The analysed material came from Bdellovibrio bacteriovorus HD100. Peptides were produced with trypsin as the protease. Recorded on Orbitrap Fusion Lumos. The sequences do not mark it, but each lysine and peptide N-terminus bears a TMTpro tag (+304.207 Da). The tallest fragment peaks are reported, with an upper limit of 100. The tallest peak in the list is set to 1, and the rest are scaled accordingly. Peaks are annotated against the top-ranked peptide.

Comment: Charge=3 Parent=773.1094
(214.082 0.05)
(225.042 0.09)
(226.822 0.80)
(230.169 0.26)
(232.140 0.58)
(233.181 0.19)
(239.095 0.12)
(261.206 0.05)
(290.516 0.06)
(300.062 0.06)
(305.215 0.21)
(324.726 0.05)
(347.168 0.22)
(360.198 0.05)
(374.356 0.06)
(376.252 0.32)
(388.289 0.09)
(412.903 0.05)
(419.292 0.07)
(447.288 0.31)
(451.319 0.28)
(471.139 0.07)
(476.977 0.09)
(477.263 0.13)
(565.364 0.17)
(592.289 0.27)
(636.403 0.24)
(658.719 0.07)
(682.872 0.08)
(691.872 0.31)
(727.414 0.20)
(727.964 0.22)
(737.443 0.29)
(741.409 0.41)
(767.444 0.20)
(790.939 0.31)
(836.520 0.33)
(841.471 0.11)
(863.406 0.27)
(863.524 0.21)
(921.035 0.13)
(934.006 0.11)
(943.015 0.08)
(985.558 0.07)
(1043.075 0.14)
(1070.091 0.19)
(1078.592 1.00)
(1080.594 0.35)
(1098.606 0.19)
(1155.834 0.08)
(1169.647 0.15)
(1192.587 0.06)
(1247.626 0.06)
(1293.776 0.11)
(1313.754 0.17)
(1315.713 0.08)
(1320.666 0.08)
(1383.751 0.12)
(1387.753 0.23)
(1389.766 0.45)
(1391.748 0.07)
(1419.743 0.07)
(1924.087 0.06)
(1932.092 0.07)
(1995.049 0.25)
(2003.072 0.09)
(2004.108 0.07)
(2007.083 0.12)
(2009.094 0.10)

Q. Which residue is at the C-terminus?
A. Lysine, symbol K.

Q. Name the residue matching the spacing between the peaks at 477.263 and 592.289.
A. With a residue mass of 115.027, aspartate (D) matches the gap of 115.026.

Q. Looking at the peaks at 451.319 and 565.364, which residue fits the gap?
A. It works out to 114.045, which fits asparagine (N) (residue mass 114.043).

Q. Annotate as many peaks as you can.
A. {"451.319": "y1", "565.364": "y2", "636.403": "y3", "737.443": "y4", "836.520": "y5", "727.964": "y8++", "863.524": "y11++", "921.035": "y12++", "477.263": "b2", "592.289": "b3", "863.406": "b6", "691.872": "b8++", "741.409": "b9++", "790.939": "b10++", "841.471": "b11++", "934.006": "b13++", "682.872": "b8-H2O++", "767.444": "prec-NH3+++", "305.215": "intact tag"}

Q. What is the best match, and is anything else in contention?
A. GDDGVDKSVVTANK
Confidence: almost certain

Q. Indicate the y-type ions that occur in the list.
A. y1, y2, y3, y4, y5, y8, y11 and y12.

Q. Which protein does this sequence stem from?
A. Cytochrome c domain-containing protein (Bd2529, Q6MK81), residues 165 to 178.

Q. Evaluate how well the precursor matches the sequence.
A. From the calculated m/z, 773.1108, an error of -1.9 ppm follows.